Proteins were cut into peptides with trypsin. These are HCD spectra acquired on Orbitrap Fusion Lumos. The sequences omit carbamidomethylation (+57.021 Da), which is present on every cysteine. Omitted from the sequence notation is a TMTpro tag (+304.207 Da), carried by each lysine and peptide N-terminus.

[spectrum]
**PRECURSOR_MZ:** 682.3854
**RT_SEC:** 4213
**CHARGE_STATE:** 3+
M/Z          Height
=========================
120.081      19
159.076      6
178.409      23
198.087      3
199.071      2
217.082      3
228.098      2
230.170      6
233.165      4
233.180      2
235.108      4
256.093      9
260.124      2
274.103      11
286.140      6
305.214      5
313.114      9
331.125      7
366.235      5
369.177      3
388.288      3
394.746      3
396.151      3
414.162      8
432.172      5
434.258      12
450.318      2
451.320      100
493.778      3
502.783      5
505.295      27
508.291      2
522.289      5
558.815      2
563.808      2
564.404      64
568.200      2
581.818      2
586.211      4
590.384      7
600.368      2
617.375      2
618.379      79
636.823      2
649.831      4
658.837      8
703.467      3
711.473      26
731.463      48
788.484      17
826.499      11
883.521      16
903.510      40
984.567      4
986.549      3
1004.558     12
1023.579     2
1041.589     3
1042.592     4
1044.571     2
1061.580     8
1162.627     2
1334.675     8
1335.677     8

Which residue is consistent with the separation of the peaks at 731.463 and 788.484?
A gap of 57.021 fits glycine (G), residue mass 57.021.

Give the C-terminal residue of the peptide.
K, that is, lysine.

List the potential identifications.
EALLGDTGTGDFLK 99%

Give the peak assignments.
451.320 (y1), 564.404 (y2), 711.473 (y3), 826.499 (y4), 883.521 (y5), 984.567 (y6), 1041.589 (y7), 434.258 (b1), 505.295 (b2), 618.379 (b3), 731.463 (b4), 788.484 (b5), 903.510 (b6), 1004.558 (b7), 1061.580 (b8), 1162.627 (b9), 1334.675 (b11), 1023.579 (y7-18), 600.368 (b3-18), 986.549 (b7-18), 590.384 (a3), 703.467 (a4), 159.076 (internal TG), 199.071 (internal DT-18), 217.082 (internal DT), 256.093 (internal GDT-18), 260.124 (internal TGT), 274.103 (internal GDT), 286.140 (internal LGD), 331.125 (internal GDTG), 120.081 (Imm-F), 305.214 (tag ion), 1042.592 (y7+i), 1335.677 (b11+i)

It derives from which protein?
Acetyl-coenzyme A transporter 1 (SLC33A1, O00400), residues 50 to 63.

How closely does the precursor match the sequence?
The error is +0.3 ppm relative to the theoretical m/z of 682.3852.